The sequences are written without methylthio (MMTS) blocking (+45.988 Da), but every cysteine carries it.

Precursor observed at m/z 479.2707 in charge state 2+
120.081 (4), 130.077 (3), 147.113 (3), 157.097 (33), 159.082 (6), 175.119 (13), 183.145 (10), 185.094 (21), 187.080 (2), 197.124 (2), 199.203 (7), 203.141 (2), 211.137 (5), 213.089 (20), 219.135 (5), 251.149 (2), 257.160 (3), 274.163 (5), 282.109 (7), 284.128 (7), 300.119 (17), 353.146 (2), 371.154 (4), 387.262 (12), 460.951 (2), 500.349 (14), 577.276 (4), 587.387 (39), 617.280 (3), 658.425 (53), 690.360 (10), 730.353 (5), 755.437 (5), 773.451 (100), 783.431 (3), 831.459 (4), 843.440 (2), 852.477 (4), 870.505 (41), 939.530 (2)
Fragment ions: 175.119 = y1 | 587.387 = y5 | 658.425 = y6 | 773.451 = y7 | 870.505 = y8 | 185.094 = b2 | 300.119 = b3 | 371.154 = b4 | 783.431 = b8 | 257.160 = y2-NH3 | 755.437 = y7-H2O | 282.109 = b3-H2O | 353.146 = b4-H2O | 157.097 = a2 | 213.089 = internal PD
Top hit: SPDASLLVR [high]
Molecular formula: C41H72N12O14; Calculated mass: 956.5291 Da; Bonds covered: 5 of 8; Source protein: Neutral alpha-glucosidase AB (GANAB, A0AAD8CQL2); Position in protein: 681-689; Observed mass: 956.527 Da; Order taken from the database: S5-V8

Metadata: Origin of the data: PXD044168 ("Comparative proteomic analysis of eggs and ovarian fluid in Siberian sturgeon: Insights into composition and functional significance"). Sample source (organism): Acipenser baerii. Enzyme used for proteolysis: trypsin. Analysis was carried out on Orbitrap Exploris 480.